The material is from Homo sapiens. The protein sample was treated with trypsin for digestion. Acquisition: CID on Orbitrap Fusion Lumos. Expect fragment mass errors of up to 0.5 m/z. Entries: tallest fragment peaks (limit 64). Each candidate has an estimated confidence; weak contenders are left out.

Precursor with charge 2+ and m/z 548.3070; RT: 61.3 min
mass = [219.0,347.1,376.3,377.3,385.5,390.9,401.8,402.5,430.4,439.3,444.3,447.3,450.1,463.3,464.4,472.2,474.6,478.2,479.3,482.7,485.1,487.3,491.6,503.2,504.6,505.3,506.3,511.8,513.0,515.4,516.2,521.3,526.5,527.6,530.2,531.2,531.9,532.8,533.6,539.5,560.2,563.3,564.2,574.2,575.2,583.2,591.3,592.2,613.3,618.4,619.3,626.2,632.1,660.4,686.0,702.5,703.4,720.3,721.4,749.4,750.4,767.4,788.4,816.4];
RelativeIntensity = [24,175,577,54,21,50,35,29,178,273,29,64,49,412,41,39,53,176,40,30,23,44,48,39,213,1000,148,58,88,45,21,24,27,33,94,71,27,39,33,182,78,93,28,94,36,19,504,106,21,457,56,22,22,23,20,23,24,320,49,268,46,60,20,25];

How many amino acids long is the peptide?
It has 7 residues.

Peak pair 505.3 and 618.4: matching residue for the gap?
The residue matching the gap of 113.1 is leucine or isoleucine (L/I), residue mass 113.1.

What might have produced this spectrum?
1) FAQMLEK(tmt) - confident, 99%

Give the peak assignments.
347.1 is b3, 376.3 is y1, 377.3 is y1 M+1, 430.4 is y5-H2O++, 439.3 is y5++, 478.2 is b4, 479.3 is b4 M+1, 487.3 is y2-H2O, 505.3 is y2, 506.3 is y2 M+1, 539.5 is p-H2O++, 563.3 is a5, 574.2 is b5-NH3, 575.2 is b5-NH3 M+1, 591.3 is b5, 592.2 is b5 M+1, 618.4 is y3, 619.3 is y3 M+1, 703.4 is b6-NH3, 720.3 is b6, 721.4 is b6 M+1, 749.4 is y4, 750.4 is y4 M+1